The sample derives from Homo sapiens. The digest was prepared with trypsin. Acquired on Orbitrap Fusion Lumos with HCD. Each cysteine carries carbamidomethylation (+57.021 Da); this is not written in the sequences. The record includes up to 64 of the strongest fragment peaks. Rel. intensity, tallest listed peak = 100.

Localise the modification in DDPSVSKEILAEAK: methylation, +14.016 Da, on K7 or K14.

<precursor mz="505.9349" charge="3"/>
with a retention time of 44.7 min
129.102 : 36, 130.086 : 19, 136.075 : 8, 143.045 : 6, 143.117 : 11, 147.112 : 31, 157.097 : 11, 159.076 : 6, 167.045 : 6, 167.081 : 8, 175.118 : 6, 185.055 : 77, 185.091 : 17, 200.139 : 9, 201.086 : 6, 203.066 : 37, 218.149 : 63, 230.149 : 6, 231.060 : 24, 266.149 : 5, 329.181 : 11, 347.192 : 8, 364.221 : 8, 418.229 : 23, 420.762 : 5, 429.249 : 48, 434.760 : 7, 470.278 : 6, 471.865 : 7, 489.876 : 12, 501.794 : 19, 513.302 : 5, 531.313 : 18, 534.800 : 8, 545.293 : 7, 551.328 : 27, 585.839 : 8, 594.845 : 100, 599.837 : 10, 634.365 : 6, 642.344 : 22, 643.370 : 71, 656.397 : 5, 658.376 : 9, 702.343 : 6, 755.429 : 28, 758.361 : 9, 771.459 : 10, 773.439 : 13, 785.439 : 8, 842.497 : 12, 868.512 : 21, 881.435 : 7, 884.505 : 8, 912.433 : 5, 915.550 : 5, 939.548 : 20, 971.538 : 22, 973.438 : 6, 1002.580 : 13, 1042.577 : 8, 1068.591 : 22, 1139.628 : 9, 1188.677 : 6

Modification site K7, peptide DDPSVSK(+14.02)EILAEAK. A modification at K7 accounts for y1+ at 147.112, y2+ at 218.149 and y4+ at 418.229, whereas one at K14 does not.

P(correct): 90%
Peak annotations:
594.845 → y11++
643.370 → y12++
218.149 → y2+
429.249 → y12+++
203.066 → a2+
129.102 → y1-H2O+
147.112 → y1+
755.429 → y7-H2O+
551.328 → y10++
231.060 → b2+
418.229 → y4+
642.344 → internal PSVSK(+14.02)E
130.086 → y1-NH3+
501.794 → y9++
531.313 → y5+
185.091 → internal PS
773.439 → y7+
1002.580 → y9+
157.097 → internal PS-CO
329.181 → y3-H2O+
200.139 → y2-H2O+
347.192 → y3+
167.081 → internal PS-H2O
585.839 → y11-H2O++
634.365 → y12-H2O++
201.086 → internal AE
230.149 → internal SK(+14.02)
1188.677 → y11+
915.550 → y8+
513.302 → y5-H2O+